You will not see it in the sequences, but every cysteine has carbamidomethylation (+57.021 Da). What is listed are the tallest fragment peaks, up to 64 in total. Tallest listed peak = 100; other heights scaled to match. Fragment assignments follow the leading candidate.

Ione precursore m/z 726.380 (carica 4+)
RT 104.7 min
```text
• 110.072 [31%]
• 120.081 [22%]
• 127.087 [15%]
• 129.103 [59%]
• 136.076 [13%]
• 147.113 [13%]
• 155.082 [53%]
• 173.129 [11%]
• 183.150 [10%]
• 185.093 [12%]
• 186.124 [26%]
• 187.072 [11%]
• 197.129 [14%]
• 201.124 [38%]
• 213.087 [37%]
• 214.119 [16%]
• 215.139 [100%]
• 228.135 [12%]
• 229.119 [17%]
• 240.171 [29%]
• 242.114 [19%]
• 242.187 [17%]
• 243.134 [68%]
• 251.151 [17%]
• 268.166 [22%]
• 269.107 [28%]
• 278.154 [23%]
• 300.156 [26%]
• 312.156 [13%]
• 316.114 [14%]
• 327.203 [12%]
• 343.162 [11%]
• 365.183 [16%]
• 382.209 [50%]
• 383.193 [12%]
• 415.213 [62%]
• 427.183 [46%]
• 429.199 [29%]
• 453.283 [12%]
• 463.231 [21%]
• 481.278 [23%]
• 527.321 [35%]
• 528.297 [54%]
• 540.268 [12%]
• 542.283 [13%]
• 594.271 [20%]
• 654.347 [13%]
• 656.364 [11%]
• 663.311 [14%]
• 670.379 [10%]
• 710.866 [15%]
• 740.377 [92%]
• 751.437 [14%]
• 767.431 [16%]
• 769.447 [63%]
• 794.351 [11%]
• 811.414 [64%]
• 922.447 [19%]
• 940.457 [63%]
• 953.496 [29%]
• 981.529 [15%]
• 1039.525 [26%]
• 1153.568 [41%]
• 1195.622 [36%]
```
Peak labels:
y1 +K 147.113
y2 +M 278.154
y3 +H 415.213
y4 +I 528.297
y6 +PD 740.377
y7 +A 811.414
y8 +E 940.457
y9 +V 1039.525
y10 +N 1153.568
y13²⁺ +PGI 710.866
b2 +LE 243.134
b3 +G 300.156
b4 +E 429.199
b5 +I 542.283
b6 +K 670.379
b7 +V 769.447
b9 +PD 981.529
b11 +VD 1195.622
y1-H2O 129.103
y8-H2O 922.447
b7-H2O 751.437
a2 215.139
PG-CO internal 127.087
PG internal 155.082
IS-CO internal 173.129
SP internal 185.093
NV-CO internal 186.124
EG internal 187.072
VP internal 197.129
IS internal 201.124
PD internal 213.087
NV internal 214.119
IN internal 228.135
DI internal 229.119
SPG internal 242.114
IK internal 242.187
IH internal 251.151
PGI internal 268.166
HM internal 269.107
VPD internal 312.156
EGE internal 316.114
INV internal 327.203
NVE internal 343.162
PGIN internal 382.209
PDVD internal 427.183
PDIH internal 463.231
PGINV internal 481.278
PDVDI internal 540.268
PDIHM internal 594.271
immonium H 110.072
Proposed peptides:
1) LEGEIKVPDVDISSPGINVEAPDIHMK - 0.99
Calculated mass: 2901.4794 Da | Backbone bonds with an ion: 18 of 26 | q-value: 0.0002 | Protein match: AHNAK nucleoprotein (Ahnak, E9Q616) | Location: 4893-4919 | Order not shown by the fragments: L1-E2, P8-D9, V10-D11, I12-S14, P15-I17, P22-D23

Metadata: Sample from Mus musculus. Cleavage enzyme: trypsin. Data were collected with HCD fragmentation on Q Exactive HF.